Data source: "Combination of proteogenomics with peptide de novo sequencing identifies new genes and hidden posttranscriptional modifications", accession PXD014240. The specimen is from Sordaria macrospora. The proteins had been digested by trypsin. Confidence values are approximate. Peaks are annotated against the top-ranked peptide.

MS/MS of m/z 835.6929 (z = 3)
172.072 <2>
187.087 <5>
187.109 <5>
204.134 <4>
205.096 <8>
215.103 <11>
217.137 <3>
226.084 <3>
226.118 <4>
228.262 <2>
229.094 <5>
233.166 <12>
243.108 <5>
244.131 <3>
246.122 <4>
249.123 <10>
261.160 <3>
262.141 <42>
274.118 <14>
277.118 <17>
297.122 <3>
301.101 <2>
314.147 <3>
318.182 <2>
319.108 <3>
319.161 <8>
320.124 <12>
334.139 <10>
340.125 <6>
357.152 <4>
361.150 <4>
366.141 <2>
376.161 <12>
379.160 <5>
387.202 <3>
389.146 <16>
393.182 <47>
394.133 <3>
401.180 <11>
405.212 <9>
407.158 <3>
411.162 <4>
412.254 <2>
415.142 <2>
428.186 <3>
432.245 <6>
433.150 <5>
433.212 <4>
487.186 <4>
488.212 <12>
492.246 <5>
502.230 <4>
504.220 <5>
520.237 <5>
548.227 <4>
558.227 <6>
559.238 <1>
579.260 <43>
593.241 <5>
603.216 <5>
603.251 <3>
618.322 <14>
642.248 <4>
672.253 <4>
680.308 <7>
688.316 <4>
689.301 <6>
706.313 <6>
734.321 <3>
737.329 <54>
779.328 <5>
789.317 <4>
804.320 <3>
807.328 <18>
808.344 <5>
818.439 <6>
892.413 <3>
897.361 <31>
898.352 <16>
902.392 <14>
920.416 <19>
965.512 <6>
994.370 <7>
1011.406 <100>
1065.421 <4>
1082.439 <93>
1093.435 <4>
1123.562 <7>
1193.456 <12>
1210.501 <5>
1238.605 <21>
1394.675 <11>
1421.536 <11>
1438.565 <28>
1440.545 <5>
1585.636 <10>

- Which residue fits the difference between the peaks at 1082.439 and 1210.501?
  The gap comes to 128.062. The residue that fits is glutamine (Q), residue mass 128.059.

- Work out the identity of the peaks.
  * 262.141 = y2 +DK
* 393.182 = y3 +M
* 579.260 = y4 +W
* 680.308 = y5 +T
* 737.329 = y6 +G
* 897.361 = y7 +C[Carbamidomethyl]
* 1011.406 = y8 +N
* 1082.439 = y9 +A
* 1210.501 = y10 +Q
* 1585.636 = y14
* 215.103 = b2 +VD
* 401.180 = b3 +W
* 488.212 = b4 +S
* 807.328 = b7 +N[Deamidated]GF
* 920.416 = b8 +I
* 244.131 = y2-18
* 994.370 = y8-17
* 1065.421 = y9-17
* 642.248 = b6-18
* 789.317 = b7-18
* 187.109 = a2
* 172.072 = internal GN
* 205.096 = internal GF
* 229.094 = internal GGN
* 233.166 = internal FI-28
* 243.108 = internal NQ
* 246.122 = internal WS-28
* 261.160 = internal FI
* 274.118 = internal WS
* 314.147 = internal NQA
* 318.182 = internal GFI
* 319.108 = internal C[Carbamidomethyl]GT
* 320.124 = internal N[Deamidated]GF
* 357.152 = internal GGNQ
* 376.161 = internal FGGN
* 389.146 = internal DWS
* 407.158 = internal SN[Deamidated]GF
* 433.150 = internal NC[Carbamidomethyl]GT
* 433.212 = internal N[Deamidated]GFI

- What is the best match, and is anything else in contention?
  VDWSN[Deamidated]GFIFGGNQANC[Carbamidomethyl]GTWMDK (confidence 98%)

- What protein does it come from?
  Glycogen debranching enzyme (SMACR_01428, A0A8S8ZXT7), residues 1257 to 1278.

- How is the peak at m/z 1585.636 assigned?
  m/z 1585.636 is identified as y14, representing the last 14 residues (FGGNQANCGTWMDK), charge 1+.

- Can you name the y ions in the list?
  y2, y3, y4, y5, y6, y7, y8, y9, y10 and y14.